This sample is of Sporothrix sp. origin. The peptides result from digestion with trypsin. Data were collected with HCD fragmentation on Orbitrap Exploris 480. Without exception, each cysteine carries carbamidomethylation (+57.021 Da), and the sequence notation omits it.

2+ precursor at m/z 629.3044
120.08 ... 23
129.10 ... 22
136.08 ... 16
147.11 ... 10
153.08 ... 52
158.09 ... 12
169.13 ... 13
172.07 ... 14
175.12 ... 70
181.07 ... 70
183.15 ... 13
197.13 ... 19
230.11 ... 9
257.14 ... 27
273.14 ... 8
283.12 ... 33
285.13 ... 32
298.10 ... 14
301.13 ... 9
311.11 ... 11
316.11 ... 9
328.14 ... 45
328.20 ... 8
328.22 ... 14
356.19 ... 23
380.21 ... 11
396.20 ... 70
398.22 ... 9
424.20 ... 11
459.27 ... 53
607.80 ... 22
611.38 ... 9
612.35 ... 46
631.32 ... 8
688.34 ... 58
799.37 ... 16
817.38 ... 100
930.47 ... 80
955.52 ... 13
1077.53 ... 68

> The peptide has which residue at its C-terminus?
Arginine [R].

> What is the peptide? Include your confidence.
[+43.0058]-HFIEGGDLGNR
P(correct): 0.90
Competing matches: nothing close

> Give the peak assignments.
120.08: imm(F)
153.08: a1
158.09: y1-NH3
172.07: int. GN
175.12: y1
181.07: b1
328.14: b2
459.27: y4
631.32: y6
688.34: y7
799.37: y8-H2O
817.38: y8
930.47: y9
1077.53: y10

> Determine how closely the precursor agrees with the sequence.
Calculated m/z 629.3022 implies an error of +3.5 ppm.

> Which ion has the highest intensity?
m/z 817.38, ion y8, the last 8 residues (EGGDLGNR), charge 1+.

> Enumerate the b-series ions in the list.
b1 and b2.

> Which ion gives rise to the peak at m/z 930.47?
m/z 930.47 is assigned as y9, that is, the last 9 residues (IEGGDLGNR), charge 1+.